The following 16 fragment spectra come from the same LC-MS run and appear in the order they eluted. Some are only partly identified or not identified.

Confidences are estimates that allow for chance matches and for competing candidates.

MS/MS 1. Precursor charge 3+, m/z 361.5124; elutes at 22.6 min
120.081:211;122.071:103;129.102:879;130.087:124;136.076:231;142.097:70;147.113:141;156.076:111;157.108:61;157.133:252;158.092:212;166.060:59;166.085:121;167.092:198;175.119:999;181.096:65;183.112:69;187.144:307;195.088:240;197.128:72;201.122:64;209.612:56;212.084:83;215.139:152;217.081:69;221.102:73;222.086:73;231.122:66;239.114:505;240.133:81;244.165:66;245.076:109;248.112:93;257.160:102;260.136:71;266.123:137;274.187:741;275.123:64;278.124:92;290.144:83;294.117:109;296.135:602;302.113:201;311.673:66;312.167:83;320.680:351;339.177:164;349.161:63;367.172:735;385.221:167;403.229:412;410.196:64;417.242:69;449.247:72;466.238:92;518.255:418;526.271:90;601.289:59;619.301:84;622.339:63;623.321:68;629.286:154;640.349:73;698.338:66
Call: unidentified

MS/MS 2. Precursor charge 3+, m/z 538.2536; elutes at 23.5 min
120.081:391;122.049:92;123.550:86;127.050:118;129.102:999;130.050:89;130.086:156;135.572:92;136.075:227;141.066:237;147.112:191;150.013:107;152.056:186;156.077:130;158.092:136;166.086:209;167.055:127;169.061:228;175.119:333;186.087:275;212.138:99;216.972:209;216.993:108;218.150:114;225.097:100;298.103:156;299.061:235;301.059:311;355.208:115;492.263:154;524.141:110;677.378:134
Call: ANEASGDGSFGKHHAK (90%)
Intensity explained: 49%
Order not shown by the fragments: A1-N2, E3-F10, G11-K12
Assignments: y(1) (147.112), y(2) (218.150), y(3) (355.208), y(4) (492.263), y(6) (677.378), b(2) (186.087), y(1)-H2O (129.102), y(1)-NH3 (130.086), b(2)-NH3 (169.061), b(3)-NH3 (298.103), a(2) (158.092), imm(F) (120.081)

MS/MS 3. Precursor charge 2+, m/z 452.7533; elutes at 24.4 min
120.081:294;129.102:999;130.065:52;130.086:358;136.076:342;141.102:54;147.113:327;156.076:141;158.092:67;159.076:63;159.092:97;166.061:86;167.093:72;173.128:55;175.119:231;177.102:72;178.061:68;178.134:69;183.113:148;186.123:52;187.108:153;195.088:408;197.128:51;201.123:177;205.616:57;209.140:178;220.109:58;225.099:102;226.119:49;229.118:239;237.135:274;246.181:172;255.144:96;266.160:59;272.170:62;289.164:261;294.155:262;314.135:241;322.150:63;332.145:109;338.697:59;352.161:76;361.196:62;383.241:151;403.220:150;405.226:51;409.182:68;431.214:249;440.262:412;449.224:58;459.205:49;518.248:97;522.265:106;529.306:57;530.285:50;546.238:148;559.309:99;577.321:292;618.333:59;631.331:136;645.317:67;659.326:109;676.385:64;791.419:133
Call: LDVHGHVK (99%)
Intensity explained: 50%
Protein match: glucan 1,3-beta-glucosidase (ALT_8732, A0AAN4PSR2)
Position in protein: 281-288
Order not shown by the fragments: none
Assignments: y(1) (147.113), y(2) (246.181), y(3) (383.241), y(4) (440.262), y(5) (577.321), y(5)^2 (289.164), y(6) (676.385), y(6)^2 (338.697), y(7) (791.419), b(2) (229.118), b(5) (522.265), b(6) (659.326), y(1)-H2O (129.102), y(1)-NH3 (130.086), a(2) (201.123), a(6) (631.331), internal-VHG (294.155), internal-HGH (332.145), internal-DVH (352.161), internal-DVHG (409.182), internal-VHGH (431.214)

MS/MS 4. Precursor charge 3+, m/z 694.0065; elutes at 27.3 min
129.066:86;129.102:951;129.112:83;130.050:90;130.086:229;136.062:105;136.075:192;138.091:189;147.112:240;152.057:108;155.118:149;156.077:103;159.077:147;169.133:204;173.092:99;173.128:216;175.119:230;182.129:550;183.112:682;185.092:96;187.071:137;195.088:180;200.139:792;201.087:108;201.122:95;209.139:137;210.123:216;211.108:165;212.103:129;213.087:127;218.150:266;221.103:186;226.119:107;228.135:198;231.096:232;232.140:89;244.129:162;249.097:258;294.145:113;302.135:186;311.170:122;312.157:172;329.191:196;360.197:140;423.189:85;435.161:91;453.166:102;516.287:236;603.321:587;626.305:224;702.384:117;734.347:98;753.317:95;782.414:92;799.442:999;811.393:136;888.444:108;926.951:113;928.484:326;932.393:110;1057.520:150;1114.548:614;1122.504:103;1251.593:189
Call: QVTEAATQHGEEPVSGVQGR (99%)
Intensity explained: 61%
Order not shown by the fragments: Q1-V2, T3-Q8, G16-V17
Assignments: y(1) (175.119), y(2) (232.140), y(3) (360.197), y(5) (516.287), y(6) (603.321), y(7) (702.384), y(8) (799.442), y(9) (928.484), y(10) (1057.520), y(11) (1114.548), y(12) (1251.593), y(12)^2 (626.305), y(18)^2 (926.951), b(2) (228.135), y(8)-NH3 (782.414), b(2)-H2O (210.123), b(2)-NH3 (211.108), b(3)-H2O (311.170), b(3)-NH3 (312.157), b(8)-H2O (811.393), a(2) (200.139), internal-GE-CO (159.077), internal-AT (173.092), internal-VT-CO (173.128), internal-VT-H2O (183.112), internal-GE (187.071), internal-HG (195.088), internal-EA (201.087), internal-VT (201.122), internal-TE-H2O (213.087), internal-AAT-H2O (226.119), internal-TE (231.096), internal-AAT (244.129), internal-TEA (302.135), imm(R) (129.112)

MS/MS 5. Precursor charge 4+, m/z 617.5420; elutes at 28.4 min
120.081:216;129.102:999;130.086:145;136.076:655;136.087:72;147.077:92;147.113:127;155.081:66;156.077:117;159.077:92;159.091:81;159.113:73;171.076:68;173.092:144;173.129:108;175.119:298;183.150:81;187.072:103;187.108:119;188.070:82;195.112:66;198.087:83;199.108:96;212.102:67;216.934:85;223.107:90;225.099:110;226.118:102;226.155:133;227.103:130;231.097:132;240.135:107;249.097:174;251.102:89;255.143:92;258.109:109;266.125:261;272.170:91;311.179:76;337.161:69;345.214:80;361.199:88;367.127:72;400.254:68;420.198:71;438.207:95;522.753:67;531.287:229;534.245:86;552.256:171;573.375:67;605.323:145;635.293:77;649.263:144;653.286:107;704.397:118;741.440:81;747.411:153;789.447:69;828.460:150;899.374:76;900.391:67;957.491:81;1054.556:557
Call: HQATNTSSSSSTSHPESPLSATPR (90%)
Intensity explained: 28%
Order not shown by the fragments: H1-Q2, T6-H14, S17-L19, S20-T22
Assignments: y(1) (175.119), y(2) (272.170), y(5) (531.287), y(8) (828.460), y(9) (957.491), y(10) (1054.556), b(2) (266.125), b(3) (337.161), b(4) (438.207), b(5) (552.256), y(2)-NH3 (255.143), b(2)-NH3 (249.097), b(4)-H2O (420.198), b(5)-H2O (534.245), b(6)-H2O (635.293)

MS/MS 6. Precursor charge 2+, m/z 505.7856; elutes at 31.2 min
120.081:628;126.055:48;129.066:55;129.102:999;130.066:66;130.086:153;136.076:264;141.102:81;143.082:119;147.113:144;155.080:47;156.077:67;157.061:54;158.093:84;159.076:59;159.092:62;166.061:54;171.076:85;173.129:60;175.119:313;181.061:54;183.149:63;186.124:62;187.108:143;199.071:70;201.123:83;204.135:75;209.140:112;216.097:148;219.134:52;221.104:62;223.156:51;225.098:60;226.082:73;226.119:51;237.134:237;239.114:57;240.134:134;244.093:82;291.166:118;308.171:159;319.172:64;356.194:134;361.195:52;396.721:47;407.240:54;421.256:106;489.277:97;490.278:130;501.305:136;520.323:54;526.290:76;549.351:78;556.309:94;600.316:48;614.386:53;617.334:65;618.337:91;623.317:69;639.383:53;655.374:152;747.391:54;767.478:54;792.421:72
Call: NEKIAVHVT (85%)
Intensity explained: 13%
Order not shown by the fragments: N1-E2, I4-A5, V8-T9
Assignments: y(2) (219.134), y(3) (356.194), y(6) (639.383), y(7) (767.478), b(2) (244.093), b(5) (556.309), b(6) (655.374), b(7)^2 (396.721), y(2)-H2O (201.123), b(2)-H2O (226.082), a(2) (216.097)

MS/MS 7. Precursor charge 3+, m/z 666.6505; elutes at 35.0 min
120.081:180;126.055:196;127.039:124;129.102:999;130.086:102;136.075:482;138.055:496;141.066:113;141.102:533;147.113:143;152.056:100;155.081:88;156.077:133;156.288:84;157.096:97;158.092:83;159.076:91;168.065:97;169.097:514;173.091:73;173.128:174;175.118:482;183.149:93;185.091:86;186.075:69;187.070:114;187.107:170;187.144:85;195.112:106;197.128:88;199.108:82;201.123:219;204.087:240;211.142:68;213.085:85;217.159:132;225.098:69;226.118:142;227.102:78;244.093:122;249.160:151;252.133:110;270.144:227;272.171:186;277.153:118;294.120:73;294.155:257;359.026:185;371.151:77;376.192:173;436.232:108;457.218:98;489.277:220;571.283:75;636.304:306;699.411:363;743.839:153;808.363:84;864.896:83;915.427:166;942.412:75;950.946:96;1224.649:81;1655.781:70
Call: PATLEQENHARDAEFNR (99%)
Intensity explained: 29%
Protein match: Sterol 24-C-methyltransferase (ALT_4973, A0AAN4PJ58)
Position in protein: 3-19
Order not shown by the fragments: Q6-D12, A13-E14, F15-N16
Assignments: y(1) (175.118), y(3) (436.232), y(5) (636.304), y(12)^2 (743.839), y(13)^2 (808.363), y(14)^2 (864.896), y(15)^2 (915.427), y(16)^2 (950.946), b(2) (169.097), b(3) (270.144), y(1)-NH3 (158.092), b(3)-H2O (252.133), a(2) (141.102), imm(F) (120.081)

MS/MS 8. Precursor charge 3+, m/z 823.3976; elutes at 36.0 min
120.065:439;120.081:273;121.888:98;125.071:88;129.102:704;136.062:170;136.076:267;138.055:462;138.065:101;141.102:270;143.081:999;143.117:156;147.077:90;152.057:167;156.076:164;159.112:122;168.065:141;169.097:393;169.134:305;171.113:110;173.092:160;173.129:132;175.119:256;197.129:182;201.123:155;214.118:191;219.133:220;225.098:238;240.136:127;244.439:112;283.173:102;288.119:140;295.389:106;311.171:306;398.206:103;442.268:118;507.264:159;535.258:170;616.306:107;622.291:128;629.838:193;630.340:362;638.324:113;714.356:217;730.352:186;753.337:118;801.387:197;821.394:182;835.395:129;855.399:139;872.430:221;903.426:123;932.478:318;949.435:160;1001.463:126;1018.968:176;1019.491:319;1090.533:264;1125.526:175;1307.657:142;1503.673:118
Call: AAAPVNSHSQAQSEASPRPEYAVT (90%)
Intensity explained: 38%
Order not shown by the fragments: V5-S9, Q10-E14, A15-S16, P17-A22
Assignments: y(1) (120.065), y(2) (219.133), y(8) (932.478), y(10) (1090.533), b(2) (143.081), b(3) (214.118), b(4) (311.171), b(9) (835.395), b(22)^2 (1125.526), y(2)-H2O (201.123), b(2)-H2O (125.071), b(6)-NH3 (507.264), b(8)-H2O (730.352), a(4) (283.173), internal-AAP (240.136), internal-SEA (288.119), internal-PVNSH (535.258), internal-PVNSHS (622.291), internal-PRPEYA (714.356), imm(Y) (136.076)

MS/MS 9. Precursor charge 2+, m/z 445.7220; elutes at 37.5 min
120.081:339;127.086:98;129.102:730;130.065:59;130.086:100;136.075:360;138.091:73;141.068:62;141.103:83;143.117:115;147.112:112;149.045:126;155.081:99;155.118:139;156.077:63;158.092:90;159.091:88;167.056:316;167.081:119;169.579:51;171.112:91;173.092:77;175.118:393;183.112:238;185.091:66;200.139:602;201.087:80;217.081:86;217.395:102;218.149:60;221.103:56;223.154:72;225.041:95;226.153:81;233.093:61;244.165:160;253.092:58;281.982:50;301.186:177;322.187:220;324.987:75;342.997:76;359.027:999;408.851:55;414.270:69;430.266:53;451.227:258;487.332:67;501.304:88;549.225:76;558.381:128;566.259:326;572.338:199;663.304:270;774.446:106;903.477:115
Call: VAGPDFER (98%)
Intensity explained: 28%
Order not shown by the fragments: V1-A2, F6-E7
Assignments: y(1) (175.118), y(3) (451.227), y(4) (566.259), y(5) (663.304), b(2) (171.112), y(1)-NH3 (158.092), y(4)-NH3 (549.225), a(2) (143.117), a(3) (200.139), imm(F) (120.081)

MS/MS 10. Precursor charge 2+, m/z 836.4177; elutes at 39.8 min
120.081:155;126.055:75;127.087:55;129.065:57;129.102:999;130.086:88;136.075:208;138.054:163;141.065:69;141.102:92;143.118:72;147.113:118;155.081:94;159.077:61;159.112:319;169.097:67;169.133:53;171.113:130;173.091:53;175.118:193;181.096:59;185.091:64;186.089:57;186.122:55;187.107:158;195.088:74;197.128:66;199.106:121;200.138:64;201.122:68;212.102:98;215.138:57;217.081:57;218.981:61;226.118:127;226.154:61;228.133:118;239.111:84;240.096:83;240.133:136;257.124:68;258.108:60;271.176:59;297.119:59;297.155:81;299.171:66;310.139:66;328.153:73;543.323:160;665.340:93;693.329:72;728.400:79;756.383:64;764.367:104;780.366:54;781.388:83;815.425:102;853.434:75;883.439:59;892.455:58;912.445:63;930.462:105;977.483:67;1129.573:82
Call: IGGAQEHAKPTEYGLT (70%)
Assignments: y(7) (780.366), b(2) (171.113), b(3) (228.133), b(4) (299.171), b(7) (693.329), b(8) (764.367), b(9) (892.455), y(2)-H2O (215.138), a(2) (143.118), a(3) (200.138), a(4) (271.176), imm(Y) (136.075)

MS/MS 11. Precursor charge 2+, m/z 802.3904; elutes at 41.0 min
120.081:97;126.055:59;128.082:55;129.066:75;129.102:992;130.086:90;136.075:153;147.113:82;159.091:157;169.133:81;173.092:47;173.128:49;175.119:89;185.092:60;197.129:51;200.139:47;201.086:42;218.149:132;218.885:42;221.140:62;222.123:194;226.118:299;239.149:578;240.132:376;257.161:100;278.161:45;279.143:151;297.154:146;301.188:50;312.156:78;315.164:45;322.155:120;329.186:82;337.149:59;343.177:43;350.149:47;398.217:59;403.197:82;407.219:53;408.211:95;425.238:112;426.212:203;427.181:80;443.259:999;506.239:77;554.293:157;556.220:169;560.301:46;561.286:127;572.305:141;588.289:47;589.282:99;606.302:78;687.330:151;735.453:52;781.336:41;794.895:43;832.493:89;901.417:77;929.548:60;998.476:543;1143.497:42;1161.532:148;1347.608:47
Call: QKWYPVDDEPQAK (99%)
Intensity explained: 75%
Protein match: 60S ribosomal protein L6-B (ALT_8142, A0AAN4TDR9)
Position in protein: 25-37
Order not shown by the fragments: Q1-K2, W3-Y4, V6-D7, P10-Q11
Assignments: y(1) (147.113), y(2) (218.149), y(4) (443.259), y(5) (572.305), y(6) (687.330), y(8) (901.417), y(9) (998.476), y(11) (1347.608), b(2) (257.161), b(4) (606.302), b(9) (1161.532), y(1)-H2O (129.102), y(1)-NH3 (130.086), y(2)-H2O (200.139), y(3)-NH3 (329.186), y(5)-H2O (554.293), b(2)-H2O (239.149), b(2)-NH3 (240.132), b(3)-NH3 (426.212), b(4)-H2O (588.289), b(4)-NH3 (589.282), b(9)-H2O (1143.497), internal-PV-CO (169.133), internal-PV (197.129), internal-PQ (226.118), internal-PQA (297.154), internal-PVD (312.156), internal-WY-CO (322.155), internal-WY (350.149), internal-PVDD (427.181), internal-PVDDE (556.220), imm(Y) (136.075), imm(W) (159.091)

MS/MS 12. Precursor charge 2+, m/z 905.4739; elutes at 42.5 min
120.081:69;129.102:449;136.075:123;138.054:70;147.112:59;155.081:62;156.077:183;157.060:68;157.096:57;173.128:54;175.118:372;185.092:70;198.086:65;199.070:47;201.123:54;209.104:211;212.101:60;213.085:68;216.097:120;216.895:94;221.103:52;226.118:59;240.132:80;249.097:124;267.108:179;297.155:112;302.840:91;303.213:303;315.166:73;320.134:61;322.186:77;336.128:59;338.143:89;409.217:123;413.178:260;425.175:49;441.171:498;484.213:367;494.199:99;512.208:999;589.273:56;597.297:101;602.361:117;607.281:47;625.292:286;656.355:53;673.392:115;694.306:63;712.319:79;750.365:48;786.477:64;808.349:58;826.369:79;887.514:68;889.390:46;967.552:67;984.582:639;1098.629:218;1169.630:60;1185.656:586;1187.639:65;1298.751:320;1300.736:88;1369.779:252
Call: SSEHAISNPTLAGIEKR (99%)
Intensity explained: 76%
Order not shown by the fragments: S1-H4, G13-E15
Assignments: y(1) (175.118), y(2) (303.213), y(5) (602.361), y(6) (673.392), y(7) (786.477), y(8) (887.514), y(9) (984.582), y(10) (1098.629), y(11) (1185.656), y(12) (1298.751), y(13) (1369.779), b(4) (441.171), b(5) (512.208), b(6) (625.292), b(7) (712.319), b(8) (826.369), y(9)-NH3 (967.552), b(2)-H2O (157.060), b(5)-H2O (494.199), b(6)-H2O (607.281), b(7)-H2O (694.306), b(8)-H2O (808.349), a(4) (413.178), a(5) (484.213), a(6) (597.297), internal-IS-CO (173.128), internal-IS (201.123), internal-HA (209.104), internal-NP (212.101), internal-EH-H2O (249.097), internal-EH (267.108), internal-ISN-H2O (297.155), internal-ISN (315.166), internal-EHA-H2O (320.134), internal-HAI (322.186), internal-EHA (338.143), internal-HAIS (409.217), internal-SEHA (425.175)

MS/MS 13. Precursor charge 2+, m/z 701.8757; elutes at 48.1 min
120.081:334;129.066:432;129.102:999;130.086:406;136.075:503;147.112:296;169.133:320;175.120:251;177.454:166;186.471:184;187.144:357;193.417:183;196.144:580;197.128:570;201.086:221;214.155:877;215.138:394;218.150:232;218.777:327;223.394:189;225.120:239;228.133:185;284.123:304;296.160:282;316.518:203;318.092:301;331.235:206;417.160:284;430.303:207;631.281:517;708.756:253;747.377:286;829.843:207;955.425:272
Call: QIAETLSDDVLAK (90%)
Intensity explained: 42%
Order not shown by the fragments: Q1-L6, S7-D9
Assignments: y(1) (147.112), y(2) (218.150), y(3) (331.235), y(4) (430.303), y(7) (747.377), y(1)-H2O (129.102), y(1)-NH3 (130.086), b(2)-NH3 (225.120), b(3)-NH3 (296.160), b(9)-H2O (955.425), a(2) (214.155), internal-SDD (318.092), internal-SDDV (417.160)

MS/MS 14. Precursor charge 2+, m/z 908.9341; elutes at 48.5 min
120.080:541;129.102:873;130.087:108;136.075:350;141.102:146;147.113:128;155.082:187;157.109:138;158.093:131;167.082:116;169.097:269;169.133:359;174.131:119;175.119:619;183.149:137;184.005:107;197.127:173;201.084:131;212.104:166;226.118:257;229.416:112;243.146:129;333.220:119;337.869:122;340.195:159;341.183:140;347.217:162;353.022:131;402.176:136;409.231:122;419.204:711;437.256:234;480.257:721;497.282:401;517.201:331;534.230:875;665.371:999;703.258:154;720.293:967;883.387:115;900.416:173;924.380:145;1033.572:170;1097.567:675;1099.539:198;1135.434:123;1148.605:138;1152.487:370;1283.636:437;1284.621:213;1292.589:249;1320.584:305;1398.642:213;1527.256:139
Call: RFDDADFGVEPAPPGAR (90%)
Intensity explained: 64%
Order not shown by the fragments: R1-D3, A5-D6, F7-G8, V9-E10, P11-A12, P13-A16
Assignments: y(1) (175.119), y(5) (497.282), y(7) (665.371), y(11) (1097.567), y(13) (1283.636), b(3) (419.204), b(4) (534.230), b(6) (720.293), b(8) (924.380), b(10) (1152.487), b(12) (1320.584), y(1)-H2O (157.109), y(1)-NH3 (158.093), y(5)-NH3 (480.257), b(3)-NH3 (402.176), b(4)-NH3 (517.201), b(6)-NH3 (703.258), a(12) (1292.589), p-NH3^2 (900.416), internal-PA-CO (141.102), internal-PG (155.082), internal-PA (169.097), internal-PGA (226.118), imm(F) (120.080)

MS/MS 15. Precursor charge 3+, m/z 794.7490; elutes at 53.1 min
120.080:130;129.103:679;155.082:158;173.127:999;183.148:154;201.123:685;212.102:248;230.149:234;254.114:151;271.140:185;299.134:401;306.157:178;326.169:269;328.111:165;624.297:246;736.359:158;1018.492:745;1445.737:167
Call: SILPGGSPLDPTTKPGQTVTEMR (60%)
Assignments: y(2) (306.157), y(6) (736.359), y(9) (1018.492), y(13) (1445.737), b(2) (201.123), a(2) (173.127), internal-PG (155.082), internal-PGG (212.102), internal-TK (230.149), internal-PGGS (299.134), internal-PLD (326.169)

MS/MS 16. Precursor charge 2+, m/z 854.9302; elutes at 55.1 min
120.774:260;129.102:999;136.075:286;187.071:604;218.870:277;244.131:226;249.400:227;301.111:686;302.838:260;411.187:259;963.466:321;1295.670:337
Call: GENLPPAPIDGSIDKW (60%)
Assignments: y(12) (1295.670), b(2) (187.071), b(3) (301.111)

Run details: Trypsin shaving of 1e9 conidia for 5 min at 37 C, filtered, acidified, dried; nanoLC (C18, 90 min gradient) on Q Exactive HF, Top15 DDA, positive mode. Experimental condition: material: conidial surface peptides (trypsin shaving); medium: potato dextrose agar. Protease used: trypsin. Acquisition was done on Q Exactive HF.